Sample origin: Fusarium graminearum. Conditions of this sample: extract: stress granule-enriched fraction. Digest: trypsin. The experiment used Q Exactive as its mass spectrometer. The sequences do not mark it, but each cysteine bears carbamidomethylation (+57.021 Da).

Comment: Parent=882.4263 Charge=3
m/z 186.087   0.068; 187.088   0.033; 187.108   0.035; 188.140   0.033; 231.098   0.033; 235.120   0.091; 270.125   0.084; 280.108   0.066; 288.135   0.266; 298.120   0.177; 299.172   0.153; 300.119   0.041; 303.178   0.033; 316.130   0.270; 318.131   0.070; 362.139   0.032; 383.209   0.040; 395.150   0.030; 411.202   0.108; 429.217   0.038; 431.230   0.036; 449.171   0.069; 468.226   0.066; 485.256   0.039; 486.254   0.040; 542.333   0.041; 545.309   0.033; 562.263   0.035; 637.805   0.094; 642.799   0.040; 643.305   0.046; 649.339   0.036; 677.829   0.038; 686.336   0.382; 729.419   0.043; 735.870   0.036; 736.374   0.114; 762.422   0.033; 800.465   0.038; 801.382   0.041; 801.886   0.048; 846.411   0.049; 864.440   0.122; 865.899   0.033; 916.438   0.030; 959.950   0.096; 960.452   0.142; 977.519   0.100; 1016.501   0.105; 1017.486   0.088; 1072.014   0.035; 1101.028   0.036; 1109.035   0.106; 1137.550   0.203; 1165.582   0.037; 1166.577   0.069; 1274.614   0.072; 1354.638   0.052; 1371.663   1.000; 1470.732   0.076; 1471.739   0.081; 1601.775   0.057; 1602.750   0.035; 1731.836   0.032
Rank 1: EWLGQLSTEMVPHCLQSFAQGAR [0.99]
Mods: only the fixed ones; Molecular formula: C115H177N33O35S2; Monoisotopic mass: 2644.2526 Da; Bonds covered: 15 of 22; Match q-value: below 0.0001; Source protein: Imidazoleglycerol-phosphate dehydratase (FUG_LOCUS356056, A0A2H3FUQ6); Position in protein: 154-176; Protein's organism: Gibberella zeae; Precursor neutral mass: 2644.257 Da; Stretches of unproven order: E1-W2, G4-Q5, T8-E9, F18-Q20, G21-R23
Ions assigned: internal GQ 186.087, internal TE 231.098, internal PH 235.120, a2 288.135, b2-H2O 298.120, internal LGQ 299.172, internal STE-H2O 300.119, y3 303.178, b2 316.130, internal STE 318.131, internal TEM 362.139, internal PHC 395.150, b3-H2O 411.202, b3 429.217, internal STEM 449.171, b4-H2O 468.226, internal WLGQ 485.256, y11(2+) 637.805, y6 649.339, y12-NH3(2+) 677.829, y12(2+) 686.336, y13(2+) 735.870, y7 736.374, y14(2+) 801.382, y14(2+) M+1 801.886, y8 864.440, y16(2+) 916.438, y17(2+) 959.950, y17(2+) M+1 960.452, y9 977.519, y18(2+) 1016.501, y19-NH3(2+) 1072.014, y20(2+) 1109.035, y10 1137.550, y21(2+) 1165.582, b11 1274.614, b12-NH3 1354.638, b12 1371.663, y13 1470.732, y13 M+1 1471.739, y14 1601.775